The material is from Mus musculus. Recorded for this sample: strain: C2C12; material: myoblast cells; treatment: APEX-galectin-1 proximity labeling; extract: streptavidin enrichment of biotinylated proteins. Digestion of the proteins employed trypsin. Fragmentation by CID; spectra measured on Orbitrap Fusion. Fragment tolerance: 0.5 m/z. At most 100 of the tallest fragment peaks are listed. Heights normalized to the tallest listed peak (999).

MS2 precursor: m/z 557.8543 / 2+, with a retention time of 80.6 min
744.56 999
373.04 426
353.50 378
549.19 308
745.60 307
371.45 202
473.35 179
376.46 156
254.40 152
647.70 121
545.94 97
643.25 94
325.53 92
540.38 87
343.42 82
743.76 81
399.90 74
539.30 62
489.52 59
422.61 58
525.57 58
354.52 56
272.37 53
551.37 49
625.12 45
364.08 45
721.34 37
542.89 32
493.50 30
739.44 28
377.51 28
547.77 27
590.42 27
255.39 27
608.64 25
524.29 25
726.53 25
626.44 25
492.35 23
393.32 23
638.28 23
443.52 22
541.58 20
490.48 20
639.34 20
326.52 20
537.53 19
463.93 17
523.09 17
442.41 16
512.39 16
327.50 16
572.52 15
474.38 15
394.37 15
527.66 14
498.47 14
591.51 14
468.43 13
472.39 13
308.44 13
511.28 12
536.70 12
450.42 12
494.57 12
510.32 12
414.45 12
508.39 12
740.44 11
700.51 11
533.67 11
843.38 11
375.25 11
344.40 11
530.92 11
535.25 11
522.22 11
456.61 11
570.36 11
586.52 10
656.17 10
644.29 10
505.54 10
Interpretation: VATVPGTLK(tmt) (very strong)
PTMs: a TMT 6/10/11-plex tag on K9 | Calculated mass: 1113.6960 Da | Mass error: -1.8 ppm | Explained intensity: 65% | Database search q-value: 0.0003 | From protein: Large ribosomal subunit protein uL30 (Rpl7, P14148) | Location: 11-19 | Taxon: Mus musculus
Fragment ions: b3-H2O at 254.40, b3 at 272.37, a4 at 343.42, b4-H2O at 353.50, b4-H2O isotope at 354.52, b4 at 371.45, y5++ at 373.04, y1 at 376.46, y1 isotope at 377.51, y6++ at 422.61, y2 at 489.52, y2 isotope at 490.48, b6 at 525.57, precursor-H2O++ at 549.19, y4 at 647.70, y5 at 744.56, y5 isotope at 745.60